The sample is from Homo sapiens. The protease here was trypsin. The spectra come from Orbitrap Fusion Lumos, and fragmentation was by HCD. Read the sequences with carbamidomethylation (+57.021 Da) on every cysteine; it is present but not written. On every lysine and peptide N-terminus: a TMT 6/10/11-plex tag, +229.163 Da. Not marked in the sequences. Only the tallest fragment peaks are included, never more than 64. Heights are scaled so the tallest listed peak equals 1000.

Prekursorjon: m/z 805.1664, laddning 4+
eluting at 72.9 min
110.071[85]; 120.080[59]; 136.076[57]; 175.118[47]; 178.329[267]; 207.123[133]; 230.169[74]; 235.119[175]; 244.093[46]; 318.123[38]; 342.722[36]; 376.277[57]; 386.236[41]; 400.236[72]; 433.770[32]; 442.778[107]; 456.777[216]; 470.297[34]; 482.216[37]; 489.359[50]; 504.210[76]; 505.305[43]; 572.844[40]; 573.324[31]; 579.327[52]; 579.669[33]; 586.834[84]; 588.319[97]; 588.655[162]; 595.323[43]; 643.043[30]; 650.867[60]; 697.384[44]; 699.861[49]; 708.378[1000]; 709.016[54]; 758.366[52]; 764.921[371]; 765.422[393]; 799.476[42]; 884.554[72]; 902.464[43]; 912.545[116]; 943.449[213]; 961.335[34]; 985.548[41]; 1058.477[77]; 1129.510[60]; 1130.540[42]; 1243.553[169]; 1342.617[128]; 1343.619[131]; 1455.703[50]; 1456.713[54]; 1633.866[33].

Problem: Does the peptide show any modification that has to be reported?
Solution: Negative.

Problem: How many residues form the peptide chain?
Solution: Length: 25 residues.

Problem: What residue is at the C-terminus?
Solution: Arginine, symbol R.

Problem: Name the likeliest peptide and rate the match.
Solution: {"RTPQSIPYQDLPHLVNADGQYLFCR": 0.99}

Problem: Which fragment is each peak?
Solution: 110.07 immonium H | 120.08 immonium F | 136.08 immonium Y | 175.12 y1 | 207.12 internal PH-CO | 230.17 intact tag | 235.12 internal PH | 244.09 internal QD | 318.12 y2-NH3 | 400.24 b5^2 | 456.78 b6^2 | 470.30 b2-NH3 | 482.22 y3 | 504.21 internal PYQD | 505.31 b7^2 | 586.83 b8^2 | 588.32 b13^3 | 588.66 b13^3 iso1 | 650.87 b9^2 | 699.86 b10-NH3^2 | 708.38 b10^2 | 758.37 y5 | 764.92 b11^2 | 765.42 b11^2 iso1 | 884.55 a6 | 912.55 b6 | 943.45 y7 | 1058.48 y8 | 1129.51 y9 | 1243.55 y10 | 1342.62 y11 | 1343.62 y11 iso1 | 1455.70 y12 | 1456.71 y12 iso1

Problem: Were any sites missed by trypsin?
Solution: 1 in total, after R1.

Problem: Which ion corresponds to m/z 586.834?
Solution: What appears at m/z 586.834 is b8^2, namely the first 8 residues (RTPQSIPY), charge 2+.